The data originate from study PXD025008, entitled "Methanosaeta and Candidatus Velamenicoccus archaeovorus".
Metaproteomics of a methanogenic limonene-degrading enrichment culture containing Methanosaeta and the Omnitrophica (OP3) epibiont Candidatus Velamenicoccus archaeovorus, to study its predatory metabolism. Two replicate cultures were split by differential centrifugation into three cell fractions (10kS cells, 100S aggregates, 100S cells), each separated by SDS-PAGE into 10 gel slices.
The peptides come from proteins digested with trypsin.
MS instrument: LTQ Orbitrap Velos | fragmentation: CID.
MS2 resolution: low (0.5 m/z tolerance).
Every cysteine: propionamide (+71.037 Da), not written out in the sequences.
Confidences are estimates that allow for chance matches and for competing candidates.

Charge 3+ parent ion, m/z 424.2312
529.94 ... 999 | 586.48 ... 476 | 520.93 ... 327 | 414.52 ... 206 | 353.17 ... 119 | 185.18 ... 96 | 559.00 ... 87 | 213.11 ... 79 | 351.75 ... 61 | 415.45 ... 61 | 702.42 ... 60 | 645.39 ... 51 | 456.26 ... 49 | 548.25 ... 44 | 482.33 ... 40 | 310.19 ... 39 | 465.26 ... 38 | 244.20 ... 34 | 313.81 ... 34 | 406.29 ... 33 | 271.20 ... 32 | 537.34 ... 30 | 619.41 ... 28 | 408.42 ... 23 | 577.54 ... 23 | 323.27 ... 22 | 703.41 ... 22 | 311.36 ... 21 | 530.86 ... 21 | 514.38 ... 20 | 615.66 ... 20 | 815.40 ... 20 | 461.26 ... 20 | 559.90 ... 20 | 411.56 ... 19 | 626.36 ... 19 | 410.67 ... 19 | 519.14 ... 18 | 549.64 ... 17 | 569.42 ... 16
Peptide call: VLENIGYTHPK, 0.99
Calculated mass: 1269.6717 Da
Error: +0.0 ppm
Explained intensity: 72%
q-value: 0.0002
Labelled peaks: a2 at 185.18; b2 at 213.11; y2 at 244.20; b6(2+) at 313.81; y5(2+) at 323.27; y6(2+) at 351.75; y7(2+) at 408.42; b4 at 456.26; y4 at 482.33; y9-H2O(2+) at 520.93; y9(2+) at 529.94; b5 at 569.42; y10(2+) at 586.48; b6 at 626.36; y5 at 645.39; y6 at 702.42; y6+i at 703.41